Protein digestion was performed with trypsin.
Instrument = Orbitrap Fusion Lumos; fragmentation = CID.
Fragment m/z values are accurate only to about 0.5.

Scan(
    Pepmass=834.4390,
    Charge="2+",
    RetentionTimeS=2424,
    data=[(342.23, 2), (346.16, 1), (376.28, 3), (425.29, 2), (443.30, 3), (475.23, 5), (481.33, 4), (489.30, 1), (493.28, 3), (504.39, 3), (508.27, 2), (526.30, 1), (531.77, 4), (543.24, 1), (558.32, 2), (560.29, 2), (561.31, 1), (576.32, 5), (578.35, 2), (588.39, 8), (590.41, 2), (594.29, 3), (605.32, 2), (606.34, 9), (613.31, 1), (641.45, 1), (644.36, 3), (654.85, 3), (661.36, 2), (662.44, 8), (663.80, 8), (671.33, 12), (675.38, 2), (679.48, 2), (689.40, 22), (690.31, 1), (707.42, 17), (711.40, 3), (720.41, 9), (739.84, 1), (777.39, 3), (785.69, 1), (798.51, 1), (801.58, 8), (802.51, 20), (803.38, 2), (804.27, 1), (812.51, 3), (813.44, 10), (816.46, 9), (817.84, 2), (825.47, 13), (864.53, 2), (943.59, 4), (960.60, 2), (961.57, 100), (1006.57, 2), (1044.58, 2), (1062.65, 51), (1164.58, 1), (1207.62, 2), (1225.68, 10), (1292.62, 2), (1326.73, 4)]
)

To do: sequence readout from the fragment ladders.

Given a precursor m/z of 834.4390 and a charge of 2+, the neutral mass equals 1666.863 Da.

y series (read from the C-terminus; start 19.018, water plus a proton):
y1 376.28: +357.26 = K(+229.16)
y2 504.39: +128.11 = Q
y3 605.32: +100.93 = T
y4 662.44: +57.12 = G
y5 777.39: +114.95 = D
y6 864.53: +87.14 = S
y7 961.57: +97.04 = P
y8 1062.65: +101.08 = T
y9 1225.68: +163.03 = Y
y10 1326.73: +101.05 = T
Step from the last y ion to MH+: 341.14 = a gap of unknown composition

b ions in order from the N-terminus, measured from a proton (1.007):
b? 443.30: +442.29 = a gap of unknown composition
b? 606.34: +163.04 = Y
b? 707.42: +101.08 = T
b? 1006.57: +299.15 = perhaps L/I + W (order unknown)
b? 1164.58: +158.01 = perhaps A + S, or G + T (order unknown)
b? 1292.62: +128.04 = Q
Beyond the last b ion, up to the whole peptide (MH+, less water): 357.24 = K(+229.16)

Putting the steps together: {341.14}TYTPSDGTQK[TMT6plex]. This is not a full sequence.

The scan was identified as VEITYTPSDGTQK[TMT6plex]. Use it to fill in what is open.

341.14: VEI, 341.195 by calculation
The peptide's calculated mass is 1666.862 Da.

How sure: firm, 99%
Peak assignments: 376.28 [y1], 425.29 [b4-H2O], 443.30 [b4], 481.33 [y7^2], 504.39 [y2], 531.77 [y8^2], 578.35 [a5], 605.32 [y3], 606.34 [b5], 644.36 [y4-H2O], 654.85 [y10-H2O^2], 662.44 [y4], 663.80 [y10^2], 679.48 [a6], 689.40 [b6-H2O], 690.31 [b6-H2O M+1], 707.42 [b6], 711.40 [y11-H2O^2], 720.41 [y11^2], 777.39 [y5], 825.47 [prec-H2O^2], 864.53 [y6], 943.59 [y7-H2O], 961.57 [y7], 1006.57 [b9], 1062.65 [y8], 1164.58 [b11], 1225.68 [y9], 1292.62 [b12], 1326.73 [y10]